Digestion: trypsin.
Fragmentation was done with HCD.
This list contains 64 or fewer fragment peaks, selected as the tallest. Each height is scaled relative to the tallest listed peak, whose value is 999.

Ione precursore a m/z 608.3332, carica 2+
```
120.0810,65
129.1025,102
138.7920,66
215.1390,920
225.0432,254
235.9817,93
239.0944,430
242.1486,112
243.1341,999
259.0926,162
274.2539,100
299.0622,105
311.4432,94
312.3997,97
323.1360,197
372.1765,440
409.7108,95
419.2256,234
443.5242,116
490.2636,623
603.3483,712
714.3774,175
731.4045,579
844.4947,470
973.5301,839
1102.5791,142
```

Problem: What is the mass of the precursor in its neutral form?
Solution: Subtract 1.00728 from the m/z and multiply the result by 2: 1214.652 Da.

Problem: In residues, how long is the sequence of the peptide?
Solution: Residues: 11.

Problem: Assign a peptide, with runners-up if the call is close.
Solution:
#1 LEELQLANSAK, high, 99%

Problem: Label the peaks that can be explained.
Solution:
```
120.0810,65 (n/a)
129.1025,102 (y1-H2O)
138.7920,66 (n/a)
215.1390,920 (a2)
225.0432,254 (n/a)
235.9817,93 (n/a)
239.0944,430 (n/a)
242.1486,112 (int(LQ))
243.1341,999 (b2)
259.0926,162 (int(EE))
274.2539,100 (n/a)
299.0622,105 (n/a)
311.4432,94 (n/a)
312.3997,97 (n/a)
323.1360,197 (n/a)
372.1765,440 (b3)
409.7108,95 (n/a)
419.2256,234 (y4)
443.5242,116 (n/a)
490.2636,623 (y5)
603.3483,712 (y6)
714.3774,175 (y7-NH3)
731.4045,579 (y7)
844.4947,470 (y8)
973.5301,839 (y9)
1102.5791,142 (y10)
```

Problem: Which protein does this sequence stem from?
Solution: Myotubularin (MTM1, Q13496), residues 571 to 581.